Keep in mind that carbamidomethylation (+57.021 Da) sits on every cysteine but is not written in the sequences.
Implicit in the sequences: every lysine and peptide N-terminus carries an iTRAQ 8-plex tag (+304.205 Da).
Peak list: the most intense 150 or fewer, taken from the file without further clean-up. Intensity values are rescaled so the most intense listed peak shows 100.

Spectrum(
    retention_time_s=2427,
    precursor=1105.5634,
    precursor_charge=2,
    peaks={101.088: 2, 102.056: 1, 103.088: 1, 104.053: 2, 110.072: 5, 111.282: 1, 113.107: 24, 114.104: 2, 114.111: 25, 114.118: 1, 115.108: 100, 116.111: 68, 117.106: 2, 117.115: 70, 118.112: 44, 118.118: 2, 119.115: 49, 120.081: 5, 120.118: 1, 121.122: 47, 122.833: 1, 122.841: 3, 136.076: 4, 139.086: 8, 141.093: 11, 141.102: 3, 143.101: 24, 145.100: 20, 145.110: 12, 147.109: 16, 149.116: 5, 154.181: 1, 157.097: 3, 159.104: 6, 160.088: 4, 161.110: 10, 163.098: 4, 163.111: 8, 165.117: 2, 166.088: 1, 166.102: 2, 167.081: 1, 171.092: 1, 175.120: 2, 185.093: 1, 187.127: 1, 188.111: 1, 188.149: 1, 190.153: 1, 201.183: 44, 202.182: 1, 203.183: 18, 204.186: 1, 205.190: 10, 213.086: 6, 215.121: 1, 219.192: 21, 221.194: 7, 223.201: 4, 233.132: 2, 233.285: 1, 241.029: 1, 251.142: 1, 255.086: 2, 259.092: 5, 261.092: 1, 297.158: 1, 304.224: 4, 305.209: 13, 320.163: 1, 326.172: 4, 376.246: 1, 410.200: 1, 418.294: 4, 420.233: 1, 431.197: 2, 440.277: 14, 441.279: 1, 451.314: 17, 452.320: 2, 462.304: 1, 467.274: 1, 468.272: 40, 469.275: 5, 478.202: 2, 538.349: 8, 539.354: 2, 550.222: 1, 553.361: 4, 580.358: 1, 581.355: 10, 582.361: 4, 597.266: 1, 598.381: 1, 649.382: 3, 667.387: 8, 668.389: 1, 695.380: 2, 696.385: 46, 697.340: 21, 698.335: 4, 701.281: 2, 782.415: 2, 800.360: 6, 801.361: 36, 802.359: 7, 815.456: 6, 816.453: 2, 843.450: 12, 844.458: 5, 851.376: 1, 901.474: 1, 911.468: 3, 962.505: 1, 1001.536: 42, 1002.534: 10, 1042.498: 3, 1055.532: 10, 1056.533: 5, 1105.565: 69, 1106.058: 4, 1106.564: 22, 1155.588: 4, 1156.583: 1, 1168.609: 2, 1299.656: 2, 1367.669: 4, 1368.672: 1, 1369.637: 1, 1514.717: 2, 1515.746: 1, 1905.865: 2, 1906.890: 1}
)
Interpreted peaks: y1 451.314, y2 538.349, y3 667.387, y4 782.415, y5 911.468, y6 1042.498, y7 1155.588, y9 1367.669, y10 1514.717, b1 468.272, b2 581.355, b3 696.385, b4 843.450, b6 1055.532, b7 1168.609, b8 1299.656, y3-H2O 649.382, a1 440.277, a2 553.361, a4 815.456, int PDI 326.172, int PDIMED 701.281, E immonium 102.056, M immonium 104.053, Y immonium 136.076, tag ion 305.209, reporter 113.107, reporter 114.104, reporter 114.111, reporter 114.118, reporter 115.108, reporter 116.111, reporter 117.106, reporter 117.115, reporter 118.112, reporter 118.118, reporter 119.115, reporter 120.118, reporter 121.122, a1+i 441.279, y1+i 452.320, b1+i 469.275, y2+i 539.354, b2+i 582.361, y3+i 668.389, a4+i 816.453, b4+i 844.458, b6+i 1056.533, y7+i 1156.583, y9+i 1368.672
Putative IDs: {"YLDFPDIMEDESK": 0.99}
PTMs: only the fixed ones; Chemical formula: C85[13C]14H152N20[15N]2O32S; Calculated monoisotopic mass: 2209.1074 Da; Share of listed intensity explained: 56%; From protein: Poly(3-hydroxyalkanoate) polymerase subunit PhaC (phaC, B0JWT8); Protein positions: 234-246; Observed mass: 2209.112 Da; Residues whose order the peaks leave open: P5-D6

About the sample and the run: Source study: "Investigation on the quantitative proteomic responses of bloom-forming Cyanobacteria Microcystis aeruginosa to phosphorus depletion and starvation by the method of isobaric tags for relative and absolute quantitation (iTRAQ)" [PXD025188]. The analysed material came from Microcystis aeruginosa. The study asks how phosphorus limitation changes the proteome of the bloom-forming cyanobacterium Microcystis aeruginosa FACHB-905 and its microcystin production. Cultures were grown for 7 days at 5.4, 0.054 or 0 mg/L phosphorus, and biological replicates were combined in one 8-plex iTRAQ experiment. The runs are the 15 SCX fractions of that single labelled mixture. Experimental condition: strain: FACHB-905; material: cells; medium: BG-11 with varied phosphorus; time: 7 days; mixed conditions: phosphorus 5.4 mg/L (2 replicates), 0.054 mg/L (3 replicates), 0 mg/L (3 replicates); fraction: SCX fraction 5. Proteolytic enzyme: trypsin. Fragmentation by HCD; spectra measured on Q Exactive HF.